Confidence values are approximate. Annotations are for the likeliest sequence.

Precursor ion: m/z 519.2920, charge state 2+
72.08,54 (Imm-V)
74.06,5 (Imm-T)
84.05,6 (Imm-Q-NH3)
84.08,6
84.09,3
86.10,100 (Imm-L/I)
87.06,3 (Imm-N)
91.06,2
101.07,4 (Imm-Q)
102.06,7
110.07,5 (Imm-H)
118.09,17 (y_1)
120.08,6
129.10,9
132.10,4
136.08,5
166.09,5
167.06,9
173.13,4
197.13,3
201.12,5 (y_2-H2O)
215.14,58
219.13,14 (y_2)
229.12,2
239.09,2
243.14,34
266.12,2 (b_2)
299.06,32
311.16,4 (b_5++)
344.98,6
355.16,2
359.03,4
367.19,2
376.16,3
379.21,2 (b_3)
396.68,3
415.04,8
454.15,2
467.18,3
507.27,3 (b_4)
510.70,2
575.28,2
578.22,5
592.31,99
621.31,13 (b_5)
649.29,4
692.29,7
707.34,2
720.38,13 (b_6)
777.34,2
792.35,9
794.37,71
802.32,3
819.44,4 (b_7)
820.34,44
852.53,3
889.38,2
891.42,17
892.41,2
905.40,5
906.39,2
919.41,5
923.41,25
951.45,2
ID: HQIQNVVTV
Match probability: 0.99
PTMs: none
Molecular formula: C45H76N14O14
Monoisotopic mass: 1036.5665 Da
Error: +2.8 ppm
Share of listed intensity explained: 32%
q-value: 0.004
Protein match: Nucleosome-remodeling factor subunit BPTF (BPTF, Q12830)
Species: Homo sapiens
Neutral mass: 1036.569 Da
Order taken from the database: H1-Q2

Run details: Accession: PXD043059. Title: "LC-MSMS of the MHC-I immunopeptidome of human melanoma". The sample derives from Homo sapiens. Recorded for this sample: extract: MHC class I immunoprecipitated peptides. Digestion enzyme: none used. The experiment used orbitrap as its mass spectrometer.